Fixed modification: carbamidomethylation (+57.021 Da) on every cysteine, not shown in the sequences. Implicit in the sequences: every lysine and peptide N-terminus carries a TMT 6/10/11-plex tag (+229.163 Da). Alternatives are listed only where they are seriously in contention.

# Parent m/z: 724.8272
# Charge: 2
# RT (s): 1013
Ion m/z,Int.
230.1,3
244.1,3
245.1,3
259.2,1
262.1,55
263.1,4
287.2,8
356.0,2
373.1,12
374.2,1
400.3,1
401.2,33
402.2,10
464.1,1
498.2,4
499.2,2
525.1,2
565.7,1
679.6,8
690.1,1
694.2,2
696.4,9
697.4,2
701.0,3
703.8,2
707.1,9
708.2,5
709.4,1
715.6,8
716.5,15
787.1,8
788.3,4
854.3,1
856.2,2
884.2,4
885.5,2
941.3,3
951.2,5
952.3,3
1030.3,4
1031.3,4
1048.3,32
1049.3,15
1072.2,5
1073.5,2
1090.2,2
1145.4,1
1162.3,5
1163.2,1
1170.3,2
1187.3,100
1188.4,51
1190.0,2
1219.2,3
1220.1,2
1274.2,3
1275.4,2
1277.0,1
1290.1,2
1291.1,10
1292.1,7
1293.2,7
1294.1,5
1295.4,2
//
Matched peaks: y2 = 262.1, y8 = 951.2, y9 = 1048.3, y10 = 1162.3, b1 = 287.2, b2 = 401.2, b3 = 498.2, b6 = 884.2, b7 = 941.3, b8 = 1072.2, b9 = 1187.3, y2-H2O = 244.1, y2-NH3 = 245.1, y9-H2O = 1030.3, y9-NH3 = 1031.3, b9-NH3 = 1170.3, a2 = 373.1, a5 = 696.4, y6-H2O or b5-NH3 = 707.1, b2 13C = 402.2, y8 13C = 952.3, y9 13C = 1049.3, y10 13C = 1163.2, b9 13C = 1188.4
Call: GNPPECGMDSR
P(correct): 0.99
Chemical formula: C54[13C]4H94N17[15N]O21S2
Calculated monoisotopic mass: 1447.6387 Da
Error: +0.8 ppm
Matched intensity: 74%
Bonds covered: 7 of 10
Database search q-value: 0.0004
Neutral mass: 1447.640 Da
Stretches of unproven order: P4-C6, S10-R11

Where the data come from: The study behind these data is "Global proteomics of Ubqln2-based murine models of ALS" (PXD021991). Species in the dataset: Homo sapiens and Mus musculus. The protease used was trypsin. Ions fragmented via CID. Expect fragment mass errors of up to 0.5 m/z.